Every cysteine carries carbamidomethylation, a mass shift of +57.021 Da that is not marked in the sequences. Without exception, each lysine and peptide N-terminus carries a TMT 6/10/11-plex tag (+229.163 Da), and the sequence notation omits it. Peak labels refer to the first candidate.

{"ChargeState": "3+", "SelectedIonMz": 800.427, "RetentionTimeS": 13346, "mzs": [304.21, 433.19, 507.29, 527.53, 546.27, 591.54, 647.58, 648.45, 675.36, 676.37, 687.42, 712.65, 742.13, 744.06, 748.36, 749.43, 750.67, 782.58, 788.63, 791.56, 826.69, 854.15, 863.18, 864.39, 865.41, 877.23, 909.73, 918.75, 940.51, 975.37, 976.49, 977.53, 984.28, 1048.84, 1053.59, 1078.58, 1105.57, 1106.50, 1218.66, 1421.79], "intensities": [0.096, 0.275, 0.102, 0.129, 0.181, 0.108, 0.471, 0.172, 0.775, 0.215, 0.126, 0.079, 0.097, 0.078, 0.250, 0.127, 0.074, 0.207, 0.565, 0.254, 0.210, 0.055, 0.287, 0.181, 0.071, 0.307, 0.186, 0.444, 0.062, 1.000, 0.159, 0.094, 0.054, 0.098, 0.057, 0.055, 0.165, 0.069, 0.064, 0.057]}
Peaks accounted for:
b17-H2O²⁺ or y18-H2O²⁺: 975.37
b5: 675.36
b11²⁺: 647.58
b16-H2O²⁺: 918.75
b15²⁺: 877.23
y15²⁺: 863.18
y3: 433.19
y6: 748.36
b5+i: 676.37
b14²⁺: 826.69
y4: 546.27
y9: 1105.57
y8: 976.49
b9²⁺: 527.53
y6+i: 749.43
b10²⁺: 591.54
b18²⁺: 1048.84
y2: 304.21
y8+i: 977.53
b12²⁺: 712.65
y9+i: 1106.50
y10: 1218.66
b8: 940.51
b9: 1053.59
y15-H2O²⁺: 854.15
Best match: MAGSVPPALQLEDLTTLEER [0.99]
Bonds covered: 11 of 19 | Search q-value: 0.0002 | Observed mass: 2398.259 Da | Order not fixed by the main ion series: M1-V5, P6-A8, D13-L14, E19-R20

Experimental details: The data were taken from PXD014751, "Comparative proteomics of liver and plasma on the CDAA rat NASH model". The sample analysed here came from Rattus norvegicus. Sample conditions: strain: Han Wistar (RjHan:WI); time: 12 weeks on diet; diet: CDAA and CSAA animals mixed in one TMT plex. The peptides result from digestion with trypsin. The instrument was Orbitrap Fusion Lumos, and the fragmentation method was CID. Fragment tolerance: 0.5 m/z.